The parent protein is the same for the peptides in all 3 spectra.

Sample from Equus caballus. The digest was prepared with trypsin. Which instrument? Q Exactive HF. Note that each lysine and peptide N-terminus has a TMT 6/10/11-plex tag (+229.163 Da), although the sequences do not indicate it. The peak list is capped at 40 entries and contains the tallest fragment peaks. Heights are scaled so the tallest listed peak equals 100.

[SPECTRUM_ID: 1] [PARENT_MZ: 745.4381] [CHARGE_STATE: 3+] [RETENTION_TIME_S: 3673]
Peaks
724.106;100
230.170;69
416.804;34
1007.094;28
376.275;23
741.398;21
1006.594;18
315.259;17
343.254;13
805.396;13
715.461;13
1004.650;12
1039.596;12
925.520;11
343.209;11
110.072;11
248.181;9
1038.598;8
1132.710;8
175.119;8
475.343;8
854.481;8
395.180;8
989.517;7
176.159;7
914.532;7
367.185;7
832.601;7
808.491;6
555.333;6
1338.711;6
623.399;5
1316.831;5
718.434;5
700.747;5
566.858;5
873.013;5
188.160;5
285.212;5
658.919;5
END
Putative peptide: LM(ox)EADIAIQGDKVK
Confidence in the match: secure
Other possibilities: none in contention
Fragment annotation:
| m/z | ion |
|---|---|
| 724.106 | precursor-CH4SO+++ |
| 230.170 | intact tag |
| 416.804 | y3++ |
| 376.275 | y1 |
| 741.398 | b5-CH4SO |
| 315.259 | a1 |
| 343.254 | b1 |
| 805.396 | b5 |
| 715.461 | y9++ |
| 1004.650 | y5 |
| 925.520 | b7-CH4SO |
| 1038.598 | b8-CH4SO |
| 1132.710 | y6 |
| 475.343 | y2 |
| 854.481 | b6-CH4SO |
| 989.517 | b7 |
| 832.601 | y3 |
| 808.491 | y11++ |
| 555.333 | b3-CH4SO |
| 1338.711 | b11-CH4SO |
| 623.399 | y7++ |
| 1316.831 | y8 |
| 566.858 | y6++ |
| 873.013 | y12++ |
| 658.919 | y8++ |

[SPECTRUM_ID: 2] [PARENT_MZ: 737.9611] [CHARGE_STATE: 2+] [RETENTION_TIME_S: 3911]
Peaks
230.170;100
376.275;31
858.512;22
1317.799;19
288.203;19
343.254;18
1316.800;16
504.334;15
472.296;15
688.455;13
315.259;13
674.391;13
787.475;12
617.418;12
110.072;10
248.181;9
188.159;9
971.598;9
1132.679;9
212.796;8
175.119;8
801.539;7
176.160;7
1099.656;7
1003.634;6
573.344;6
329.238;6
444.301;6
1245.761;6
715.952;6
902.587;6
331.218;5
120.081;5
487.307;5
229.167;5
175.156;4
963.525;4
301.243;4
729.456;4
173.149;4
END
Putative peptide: LETTLALQK
Confidence in the match: secure
Other possibilities: none in contention
Fragment annotation:
| m/z | ion |
|---|---|
| 230.170 | intact tag |
| 376.275 | y1 |
| 858.512 | b6 |
| 343.254 | b1 |
| 504.334 | y2 |
| 472.296 | b2 |
| 688.455 | y4 |
| 315.259 | a1 |
| 674.391 | b4 |
| 787.475 | b5 |
| 617.418 | y3 |
| 971.598 | b7 |
| 1132.679 | y8 |
| 801.539 | y5 |
| 1099.656 | b8 |
| 1003.634 | y7 |
| 573.344 | b3 |
| 444.301 | a2 |
| 902.587 | y6 |
| 487.307 | y2-NH3 |
| 729.456 | precursor-NH3++ |

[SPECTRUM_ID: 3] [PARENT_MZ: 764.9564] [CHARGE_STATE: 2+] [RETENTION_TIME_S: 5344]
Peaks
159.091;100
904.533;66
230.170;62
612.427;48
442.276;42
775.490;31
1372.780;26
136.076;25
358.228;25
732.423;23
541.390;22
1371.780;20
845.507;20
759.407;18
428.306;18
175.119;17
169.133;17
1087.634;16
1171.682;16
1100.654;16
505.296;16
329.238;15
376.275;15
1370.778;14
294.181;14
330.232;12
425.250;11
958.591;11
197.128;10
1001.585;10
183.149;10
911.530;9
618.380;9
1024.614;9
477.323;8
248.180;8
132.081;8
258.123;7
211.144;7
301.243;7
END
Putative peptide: QFLNLLEPLGR
Confidence in the match: secure
Other possibilities: none in contention
Fragment annotation:
| m/z | ion |
|---|---|
| 230.170 | intact tag |
| 442.276 | y4 |
| 358.228 | b1 |
| 732.423 | b4 |
| 845.507 | b5 |
| 175.119 | y1 |
| 1087.634 | b7 |
| 1171.682 | y10 |
| 505.296 | b2 |
| 330.232 | a1 |
| 425.250 | y4-NH3 |
| 958.591 | b6 |
| 911.530 | y8 |
| 618.380 | b3 |
| 1024.614 | y9 |

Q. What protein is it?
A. Spectrin beta chain (SPTB, A0A3Q2HTV6).